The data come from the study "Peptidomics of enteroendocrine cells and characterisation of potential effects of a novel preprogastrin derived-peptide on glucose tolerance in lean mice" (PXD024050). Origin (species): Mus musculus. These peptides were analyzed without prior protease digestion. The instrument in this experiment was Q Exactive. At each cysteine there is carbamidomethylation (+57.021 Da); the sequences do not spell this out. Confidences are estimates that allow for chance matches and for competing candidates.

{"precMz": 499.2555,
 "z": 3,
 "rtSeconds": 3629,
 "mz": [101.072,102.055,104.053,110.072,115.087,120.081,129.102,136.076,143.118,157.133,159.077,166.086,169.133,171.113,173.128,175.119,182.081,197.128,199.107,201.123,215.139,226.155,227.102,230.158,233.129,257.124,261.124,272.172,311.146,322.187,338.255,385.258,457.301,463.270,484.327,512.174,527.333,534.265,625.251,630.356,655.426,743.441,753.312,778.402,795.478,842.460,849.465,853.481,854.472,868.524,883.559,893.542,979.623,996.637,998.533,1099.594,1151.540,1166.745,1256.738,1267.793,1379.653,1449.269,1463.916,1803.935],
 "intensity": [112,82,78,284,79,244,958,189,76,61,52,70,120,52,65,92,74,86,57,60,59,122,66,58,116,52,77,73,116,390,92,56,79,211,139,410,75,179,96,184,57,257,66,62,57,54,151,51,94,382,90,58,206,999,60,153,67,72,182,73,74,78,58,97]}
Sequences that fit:
1. HGDSDLQLERINV	99%
Chemical formula: C62H102N20O23
Calculated mass: 1494.7427 Da
Precursor error: +1.3 ppm
Share of listed intensity explained: 21%
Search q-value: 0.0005
Precursor neutral mass: 1494.745 Da
Order taken from the database: H1-S4, E9-R10, I11-V13
Ions assigned:
* 101.072 = Q immonium
* 102.055 = E immonium
* 110.072 = H immonium
* 512.174 = b5
* 625.251 = b6
* 630.356 = y5
* 743.441 = y6
* 753.312 = b7
* 853.481 = y7-H2O
* 854.472 = y7-NH3
* 1099.594 = y9
* 1151.540 = b10